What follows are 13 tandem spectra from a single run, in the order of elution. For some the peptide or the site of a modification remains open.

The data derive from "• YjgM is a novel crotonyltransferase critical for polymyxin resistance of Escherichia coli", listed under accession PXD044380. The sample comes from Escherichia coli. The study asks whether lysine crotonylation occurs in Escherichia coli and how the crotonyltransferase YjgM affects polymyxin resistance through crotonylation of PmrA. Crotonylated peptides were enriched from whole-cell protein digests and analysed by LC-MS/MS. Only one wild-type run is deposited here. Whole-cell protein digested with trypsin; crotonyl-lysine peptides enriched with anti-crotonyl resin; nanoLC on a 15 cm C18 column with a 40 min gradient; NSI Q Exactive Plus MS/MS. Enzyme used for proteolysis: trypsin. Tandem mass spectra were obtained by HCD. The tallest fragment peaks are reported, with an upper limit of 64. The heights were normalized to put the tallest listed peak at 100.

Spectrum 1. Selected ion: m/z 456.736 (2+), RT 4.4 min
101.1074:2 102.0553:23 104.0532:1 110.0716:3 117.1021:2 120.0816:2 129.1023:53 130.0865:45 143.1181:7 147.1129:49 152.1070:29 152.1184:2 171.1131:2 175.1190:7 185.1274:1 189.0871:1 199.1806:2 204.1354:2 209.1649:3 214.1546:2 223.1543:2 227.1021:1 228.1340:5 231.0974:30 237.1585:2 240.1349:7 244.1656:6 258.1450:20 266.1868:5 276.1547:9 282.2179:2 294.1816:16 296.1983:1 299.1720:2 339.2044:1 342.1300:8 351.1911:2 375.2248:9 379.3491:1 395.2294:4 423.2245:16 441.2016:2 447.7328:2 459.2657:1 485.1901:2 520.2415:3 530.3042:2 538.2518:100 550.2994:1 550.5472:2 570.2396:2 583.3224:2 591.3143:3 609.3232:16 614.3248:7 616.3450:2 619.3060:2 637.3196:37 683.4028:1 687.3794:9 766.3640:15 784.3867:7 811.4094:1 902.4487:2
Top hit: RHGTQGEK 40%
Assigned peaks: 147.1129 y1 | 276.1547 y2 | 619.3060 y6 | 351.1911 b3 | 637.3196 b6 | 766.3640 b7 | 129.1023 y1-H2O | 130.0865 y1-NH3 | 258.1450 y2-H2O | 609.3232 a6 | 447.7328 precursor-H2O++ | 101.1074 Imm-K | 102.0553 Imm-E | 110.0716 Imm-H

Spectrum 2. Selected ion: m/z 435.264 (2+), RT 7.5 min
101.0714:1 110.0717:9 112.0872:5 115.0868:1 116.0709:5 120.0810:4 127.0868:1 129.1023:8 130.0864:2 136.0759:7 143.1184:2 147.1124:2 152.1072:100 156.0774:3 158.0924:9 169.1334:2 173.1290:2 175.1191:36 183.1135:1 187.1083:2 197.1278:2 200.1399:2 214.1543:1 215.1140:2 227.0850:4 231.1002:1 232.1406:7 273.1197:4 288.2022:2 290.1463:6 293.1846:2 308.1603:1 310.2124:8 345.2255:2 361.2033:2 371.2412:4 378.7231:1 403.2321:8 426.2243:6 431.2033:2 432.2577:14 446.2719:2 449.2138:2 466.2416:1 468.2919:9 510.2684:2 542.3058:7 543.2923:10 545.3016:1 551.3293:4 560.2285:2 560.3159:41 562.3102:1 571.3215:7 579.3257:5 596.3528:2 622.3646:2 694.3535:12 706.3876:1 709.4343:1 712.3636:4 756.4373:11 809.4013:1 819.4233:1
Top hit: LK[Crotonyl]QSLGR 98%
Modified residues: crotonylation on K2
Elemental formula: C38H68N12O11
Calculated mass: 868.5131 Da
Assigned peaks: 175.1191 y1 | 232.1406 y2 | 345.2255 y3 | 432.2577 y4 | 560.3159 y5 | 756.4373 y6 | 378.7231 y6++ | 310.2124 b2 | 158.0924 y1-NH3 | 215.1140 y2-NH3 | 542.3058 y5-H2O | 543.2923 y5-NH3 | 293.1846 b2-NH3 | 101.0714 Imm-Q | 112.0872 Imm-R-NH3

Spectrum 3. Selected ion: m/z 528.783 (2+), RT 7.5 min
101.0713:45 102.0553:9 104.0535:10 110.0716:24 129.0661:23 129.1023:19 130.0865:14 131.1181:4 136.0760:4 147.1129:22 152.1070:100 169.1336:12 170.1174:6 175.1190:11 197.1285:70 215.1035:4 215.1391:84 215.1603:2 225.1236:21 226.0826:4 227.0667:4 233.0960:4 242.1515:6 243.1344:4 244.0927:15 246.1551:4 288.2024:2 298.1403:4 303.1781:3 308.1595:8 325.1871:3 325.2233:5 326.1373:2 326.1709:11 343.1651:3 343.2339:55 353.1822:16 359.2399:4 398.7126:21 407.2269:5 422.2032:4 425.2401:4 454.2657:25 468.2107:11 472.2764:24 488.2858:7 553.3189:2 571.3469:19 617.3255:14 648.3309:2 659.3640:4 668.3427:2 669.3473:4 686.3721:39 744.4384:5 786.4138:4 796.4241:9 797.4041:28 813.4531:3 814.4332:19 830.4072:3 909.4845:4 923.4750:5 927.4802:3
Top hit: EIQDVEK[Crotonyl]K 99%
Modified residues: crotonylation on K7
Elemental formula: C46H77N11O17
Calculated mass: 1055.5499 Da
Assigned peaks: 147.1129 y1 | 343.2339 y2 | 472.2764 y3 | 571.3469 y4 | 686.3721 y5 | 814.4332 y6 | 243.1344 b2 | 129.1023 y1-H2O | 130.0865 y1-NH3 | 325.2233 y2-H2O | 454.2657 y3-H2O | 669.3473 y5-NH3 | 796.4241 y6-H2O | 797.4041 y6-NH3 | 398.7126 y6-H2O++ | 225.1236 b2-H2O | 353.1822 b3-H2O | 468.2107 b4-H2O | 102.0553 a1 | 215.1391 a2 | 215.1035 DV internal | 242.1515 IQ internal | 244.0927 QD internal | 308.1595 EK[Crotonyl]-H2O internal | 326.1709 EK[Crotonyl] internal | 407.2269 VEK[Crotonyl]-H2O internal | 425.2401 VEK[Crotonyl] internal | 101.0713 Imm-Q

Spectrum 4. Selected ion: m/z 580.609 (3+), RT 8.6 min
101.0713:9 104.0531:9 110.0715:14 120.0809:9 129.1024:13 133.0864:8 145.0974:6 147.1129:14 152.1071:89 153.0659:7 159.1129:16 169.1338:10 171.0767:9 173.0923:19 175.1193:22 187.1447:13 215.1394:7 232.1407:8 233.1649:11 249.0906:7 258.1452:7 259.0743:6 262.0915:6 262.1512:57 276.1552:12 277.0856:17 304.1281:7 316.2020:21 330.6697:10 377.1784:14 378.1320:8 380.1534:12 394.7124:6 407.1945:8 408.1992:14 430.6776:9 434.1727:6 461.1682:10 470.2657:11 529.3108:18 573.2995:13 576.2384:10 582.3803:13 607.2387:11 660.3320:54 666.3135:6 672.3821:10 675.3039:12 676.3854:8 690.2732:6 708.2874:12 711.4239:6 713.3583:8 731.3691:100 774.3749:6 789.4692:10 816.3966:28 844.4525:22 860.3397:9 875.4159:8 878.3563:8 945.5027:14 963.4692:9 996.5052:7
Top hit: M[Oxidation]ETTQTSTIASK[Crotonyl]DSR 99%
Modified residues: oxidation on M1 and crotonylation on K12
Elemental formula: C69H118N20O30S
Calculated mass: 1738.8043 Da
Assigned peaks: 175.1193 y1 | 262.1512 y2 | 377.1784 y3 | 573.2995 y4 | 660.3320 y5 | 330.6697 y5++ | 731.3691 y6 | 844.4525 y7 | 945.5027 y8 | 277.0856 b2 | 378.1320 b3 | 607.2387 b5 | 708.2874 b6 | 713.3583 y6-H2O | 259.0743 b2-H2O | 461.1682 b4-H2O | 690.2732 b6-H2O | 878.3563 b8-H2O | 249.0906 a2 | 187.1447 TI-CO internal | 215.1394 TI internal | 101.0713 Imm-Q | 104.0531 Imm-M

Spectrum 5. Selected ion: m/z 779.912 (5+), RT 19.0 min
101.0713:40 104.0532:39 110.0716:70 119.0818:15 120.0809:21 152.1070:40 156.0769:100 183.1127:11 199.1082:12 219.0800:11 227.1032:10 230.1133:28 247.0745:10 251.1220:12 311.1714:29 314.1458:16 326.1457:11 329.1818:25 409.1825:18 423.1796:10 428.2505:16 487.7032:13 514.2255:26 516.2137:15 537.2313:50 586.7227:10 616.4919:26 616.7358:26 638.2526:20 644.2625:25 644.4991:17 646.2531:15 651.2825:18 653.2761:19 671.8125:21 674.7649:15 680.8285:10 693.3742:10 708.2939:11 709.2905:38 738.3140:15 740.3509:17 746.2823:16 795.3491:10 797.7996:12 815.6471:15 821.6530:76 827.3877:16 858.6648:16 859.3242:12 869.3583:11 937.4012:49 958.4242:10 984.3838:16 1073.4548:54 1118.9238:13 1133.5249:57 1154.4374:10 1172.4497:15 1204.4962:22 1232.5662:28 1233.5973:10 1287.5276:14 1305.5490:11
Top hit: FMAHGK[Crotonyl]SMDMTQPEGEHSAHEGMEGMDMSHAESAH 90%
Modified residues: crotonylation on K6
Elemental formula: C158H235N47O57S6
Calculated mass: 3894.5259 Da
Assigned peaks: 156.0769 y1 | 314.1458 y3 | 514.2255 y5 | 651.2825 y6 | 326.1457 y6++ | 738.3140 y7 | 869.3583 y8 | 984.3838 y9 | 1172.4497 y11 | 586.7227 y11++ | 1118.9238 y21++ | 746.2823 y21+++ | 821.6530 y23+++ | 740.3509 b6 | 827.3877 b7 | 958.4242 b8 | 1073.4548 b9 | 537.2313 b9++ | 1204.4962 b10 | 1305.5490 b11 | 653.2761 b11++ | 1154.4374 y11-H2O | 1287.5276 b11-H2O | 644.2625 b11-H2O++ | 708.2939 b12-H2O++ | 251.1220 a2 | 199.1082 PE-CO internal | 219.0800 SM internal | 227.1032 PE internal | 230.1133 TQ internal | 247.0745 MD internal | 101.0713 Imm-Q | 104.0532 Imm-M | 110.0716 Imm-H | 120.0809 Imm-F

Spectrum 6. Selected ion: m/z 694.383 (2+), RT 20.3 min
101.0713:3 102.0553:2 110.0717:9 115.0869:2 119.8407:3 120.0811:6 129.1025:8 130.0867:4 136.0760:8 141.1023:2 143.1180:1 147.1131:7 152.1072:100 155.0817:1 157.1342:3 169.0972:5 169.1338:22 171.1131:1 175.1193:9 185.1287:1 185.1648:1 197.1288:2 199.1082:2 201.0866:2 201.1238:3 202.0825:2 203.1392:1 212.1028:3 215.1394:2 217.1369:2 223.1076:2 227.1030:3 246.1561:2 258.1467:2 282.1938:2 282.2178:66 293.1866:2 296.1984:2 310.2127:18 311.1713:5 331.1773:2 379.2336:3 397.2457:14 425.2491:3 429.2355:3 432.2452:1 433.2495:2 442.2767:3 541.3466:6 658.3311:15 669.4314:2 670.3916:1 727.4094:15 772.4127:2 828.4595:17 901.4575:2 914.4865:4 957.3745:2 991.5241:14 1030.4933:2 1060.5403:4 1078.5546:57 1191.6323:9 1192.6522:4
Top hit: not identified

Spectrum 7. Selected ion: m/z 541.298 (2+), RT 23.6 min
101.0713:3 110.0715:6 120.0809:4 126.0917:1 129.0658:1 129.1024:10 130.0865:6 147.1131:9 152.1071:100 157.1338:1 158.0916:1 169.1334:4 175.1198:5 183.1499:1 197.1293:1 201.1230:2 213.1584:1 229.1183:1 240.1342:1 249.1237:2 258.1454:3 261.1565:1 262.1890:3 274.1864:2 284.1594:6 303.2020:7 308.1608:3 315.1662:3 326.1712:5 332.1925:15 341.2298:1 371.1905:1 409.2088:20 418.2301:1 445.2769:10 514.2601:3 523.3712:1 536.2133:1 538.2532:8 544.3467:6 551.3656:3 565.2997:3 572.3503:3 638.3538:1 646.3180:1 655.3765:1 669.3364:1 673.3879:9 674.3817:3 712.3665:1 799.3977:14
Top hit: unassigned

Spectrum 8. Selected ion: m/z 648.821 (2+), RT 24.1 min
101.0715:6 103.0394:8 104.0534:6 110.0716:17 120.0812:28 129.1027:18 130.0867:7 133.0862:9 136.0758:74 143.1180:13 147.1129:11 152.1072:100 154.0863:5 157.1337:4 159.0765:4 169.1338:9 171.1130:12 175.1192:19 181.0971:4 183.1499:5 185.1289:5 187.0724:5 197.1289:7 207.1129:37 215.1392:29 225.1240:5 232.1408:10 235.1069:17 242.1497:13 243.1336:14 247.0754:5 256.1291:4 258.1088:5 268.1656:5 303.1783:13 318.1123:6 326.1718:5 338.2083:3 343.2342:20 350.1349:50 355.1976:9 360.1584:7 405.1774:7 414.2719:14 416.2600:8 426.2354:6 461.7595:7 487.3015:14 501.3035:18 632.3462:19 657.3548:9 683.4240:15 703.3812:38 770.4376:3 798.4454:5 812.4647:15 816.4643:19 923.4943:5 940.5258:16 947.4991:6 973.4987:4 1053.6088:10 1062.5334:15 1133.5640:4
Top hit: YADMLAMSAK[Crotonyl]K 98%
Modified residues: crotonylation on K10
Elemental formula: C57H93N13O17S2
Calculated mass: 1295.6254 Da
Assigned peaks: 147.1129 y1 | 343.2342 y2 | 414.2719 y3 | 501.3035 y4 | 632.3462 y5 | 703.3812 y6 | 816.4643 y7 | 947.4991 y8 | 1062.5334 y9 | 1133.5640 y10 | 235.1069 b2 | 350.1349 b3 | 129.1027 y1-H2O | 130.0867 y1-NH3 | 207.1129 a2 | 157.1337 LA-CO internal | 159.0765 SA internal | 185.1289 LA internal | 187.0724 AD internal | 247.0754 DM internal | 268.1656 AK[Crotonyl] internal | 318.1123 ADM internal | 355.1976 SAK[Crotonyl] internal | 360.1584 DML internal | 104.0534 Imm-M | 136.0758 Imm-Y

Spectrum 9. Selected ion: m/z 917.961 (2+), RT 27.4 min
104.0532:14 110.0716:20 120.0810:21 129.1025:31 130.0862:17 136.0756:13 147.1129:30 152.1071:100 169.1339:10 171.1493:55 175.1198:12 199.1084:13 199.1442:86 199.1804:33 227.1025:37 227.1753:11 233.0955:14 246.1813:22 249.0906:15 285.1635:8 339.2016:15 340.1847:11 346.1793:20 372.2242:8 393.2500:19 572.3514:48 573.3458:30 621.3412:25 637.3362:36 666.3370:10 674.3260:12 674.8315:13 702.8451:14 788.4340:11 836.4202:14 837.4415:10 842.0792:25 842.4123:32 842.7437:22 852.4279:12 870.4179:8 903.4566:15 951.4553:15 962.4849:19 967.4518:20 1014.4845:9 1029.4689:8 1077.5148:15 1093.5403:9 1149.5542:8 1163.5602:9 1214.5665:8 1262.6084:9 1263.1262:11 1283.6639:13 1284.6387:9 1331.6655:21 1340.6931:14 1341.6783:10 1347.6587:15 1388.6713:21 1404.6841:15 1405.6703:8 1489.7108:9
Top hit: VVMTGPSK[Crotonyl]DNTPM[Oxidation]FVK 55%; else VVM[Oxidation]TGPSK[Crotonyl]DNTPMFVK 40%
Assigned peaks (first sequence): 147.1129 y1 | 246.1813 y2 | 393.2500 y3 | 637.3362 y5 | 852.4279 y7 | 967.4518 y8 | 1347.6587 y11 | 1404.6841 y12 | 702.8451 y12++ | 199.1442 b2 | 129.1025 y1-H2O | 130.0862 y1-NH3 | 788.4340 y7-CH4SO | 903.4566 y8-CH4SO | 1283.6639 y11-CH4SO | 1340.6931 y12-CH4SO | 171.1493 a2 | 104.0532 Imm-M | 120.0810 Imm-F

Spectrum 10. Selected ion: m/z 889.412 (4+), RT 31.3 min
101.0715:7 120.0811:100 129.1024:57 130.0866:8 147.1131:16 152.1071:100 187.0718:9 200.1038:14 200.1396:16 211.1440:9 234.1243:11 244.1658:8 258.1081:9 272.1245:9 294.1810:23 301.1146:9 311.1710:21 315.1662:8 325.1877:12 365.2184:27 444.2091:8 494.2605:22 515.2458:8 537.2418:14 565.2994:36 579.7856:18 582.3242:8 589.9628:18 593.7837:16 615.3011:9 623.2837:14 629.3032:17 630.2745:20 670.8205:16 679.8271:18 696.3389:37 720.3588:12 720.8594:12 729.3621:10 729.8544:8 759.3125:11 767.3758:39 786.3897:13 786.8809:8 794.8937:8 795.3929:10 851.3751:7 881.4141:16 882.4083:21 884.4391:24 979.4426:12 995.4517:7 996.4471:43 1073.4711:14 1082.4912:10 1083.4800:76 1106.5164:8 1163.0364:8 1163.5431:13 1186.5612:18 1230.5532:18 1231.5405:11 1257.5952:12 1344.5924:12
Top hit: no peptide assigned

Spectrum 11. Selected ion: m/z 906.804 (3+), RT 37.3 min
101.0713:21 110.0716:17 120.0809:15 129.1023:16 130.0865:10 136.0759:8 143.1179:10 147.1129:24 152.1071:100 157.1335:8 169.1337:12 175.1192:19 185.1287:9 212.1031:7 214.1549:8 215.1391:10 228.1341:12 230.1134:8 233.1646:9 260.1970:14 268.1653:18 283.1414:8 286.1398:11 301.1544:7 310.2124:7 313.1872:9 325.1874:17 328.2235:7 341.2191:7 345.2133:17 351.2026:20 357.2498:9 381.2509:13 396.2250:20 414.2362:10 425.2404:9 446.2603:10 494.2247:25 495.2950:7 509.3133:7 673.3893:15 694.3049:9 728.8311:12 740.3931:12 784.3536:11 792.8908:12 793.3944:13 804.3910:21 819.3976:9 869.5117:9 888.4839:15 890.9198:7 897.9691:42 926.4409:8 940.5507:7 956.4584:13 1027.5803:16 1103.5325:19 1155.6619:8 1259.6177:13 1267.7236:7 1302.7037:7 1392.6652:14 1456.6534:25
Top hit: IAQTLLNLAK[Crotonyl]QPDAMTHPDGM[Oxidation]QIK 85%
Modified residues: crotonylation on K10 and oxidation on M21
Elemental formula: C118H196N32O37S2
Calculated mass: 2717.3881 Da
Assigned peaks: 147.1129 y1 | 260.1970 y2 | 804.3910 y7 | 1456.6534 y13 | 728.8311 y13++ | 890.9198 y15++ | 926.4409 y16++ | 185.1287 b2 | 313.1872 b3 | 414.2362 b4 | 129.1023 y1-H2O | 130.0865 y1-NH3 | 740.3931 y7-CH4SO | 1392.6652 y13-CH4SO | 784.3536 y14-NH3++ | 396.2250 b4-H2O | 509.3133 b5-H2O | 157.1335 a2 | 310.2124 TLL-H2O internal | 328.2235 TLL internal | 341.2191 LLN internal | 381.2509 LAK[Crotonyl] internal | 495.2950 NLAK[Crotonyl] internal | 101.0713 Imm-Q | 110.0716 Imm-H

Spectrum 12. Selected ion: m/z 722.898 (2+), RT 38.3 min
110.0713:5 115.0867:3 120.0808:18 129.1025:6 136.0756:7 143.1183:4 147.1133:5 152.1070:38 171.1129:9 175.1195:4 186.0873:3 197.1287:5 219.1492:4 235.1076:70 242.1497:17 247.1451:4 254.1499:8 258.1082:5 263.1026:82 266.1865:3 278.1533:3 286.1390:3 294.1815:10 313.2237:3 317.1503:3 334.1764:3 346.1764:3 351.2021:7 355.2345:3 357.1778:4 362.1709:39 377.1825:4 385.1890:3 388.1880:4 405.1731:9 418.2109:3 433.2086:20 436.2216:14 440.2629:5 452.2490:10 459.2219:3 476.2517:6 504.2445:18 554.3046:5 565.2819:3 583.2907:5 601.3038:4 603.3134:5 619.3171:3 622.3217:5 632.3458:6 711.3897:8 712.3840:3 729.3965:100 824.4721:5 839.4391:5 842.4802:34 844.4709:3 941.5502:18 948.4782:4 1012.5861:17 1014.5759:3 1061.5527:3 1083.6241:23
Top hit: DFVAAVLPK[Crotonyl]GTMK 99%
Modified residues: crotonylation on K9
Elemental formula: C67H109N15O18S
Calculated mass: 1443.7796 Da
Assigned peaks: 147.1133 y1 | 278.1533 y2 | 436.2216 y4 | 632.3458 y5 | 729.3965 y6 | 842.4802 y7 | 941.5502 y8 | 1012.5861 y9 | 1083.6241 y10 | 263.1026 b2 | 362.1709 b3 | 433.2086 b4 | 504.2445 b5 | 603.3134 b6 | 129.1025 y1-H2O | 418.2109 y4-H2O | 711.3897 y6-H2O | 824.4721 y7-H2O | 235.1076 a2 | 334.1764 a3 | 476.2517 a5 | 143.1183 VA-CO internal | 171.1129 VA internal | 219.1492 FV-CO internal | 242.1497 VAA internal | 247.1451 FV internal | 254.1499 K[Crotonyl]G internal | 266.1865 PK[Crotonyl]-CO internal | 294.1815 PK[Crotonyl] internal | 351.2021 PK[Crotonyl]G internal | 355.2345 AAVL internal | 452.2490 PK[Crotonyl]GT internal | 583.2907 PK[Crotonyl]GTM internal | 120.0808 Imm-F

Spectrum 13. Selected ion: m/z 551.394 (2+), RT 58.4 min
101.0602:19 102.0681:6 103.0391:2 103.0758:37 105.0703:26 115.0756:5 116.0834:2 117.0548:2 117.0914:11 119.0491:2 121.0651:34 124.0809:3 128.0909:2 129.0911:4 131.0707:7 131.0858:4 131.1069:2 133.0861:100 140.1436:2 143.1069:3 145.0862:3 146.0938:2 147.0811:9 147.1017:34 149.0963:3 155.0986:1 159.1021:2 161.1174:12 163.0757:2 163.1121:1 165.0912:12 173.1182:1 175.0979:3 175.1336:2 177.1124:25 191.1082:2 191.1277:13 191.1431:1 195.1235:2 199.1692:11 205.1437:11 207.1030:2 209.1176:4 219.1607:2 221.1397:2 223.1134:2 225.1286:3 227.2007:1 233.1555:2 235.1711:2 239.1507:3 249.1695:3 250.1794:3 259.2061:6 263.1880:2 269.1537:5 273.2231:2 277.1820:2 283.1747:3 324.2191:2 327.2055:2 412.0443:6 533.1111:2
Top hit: not identified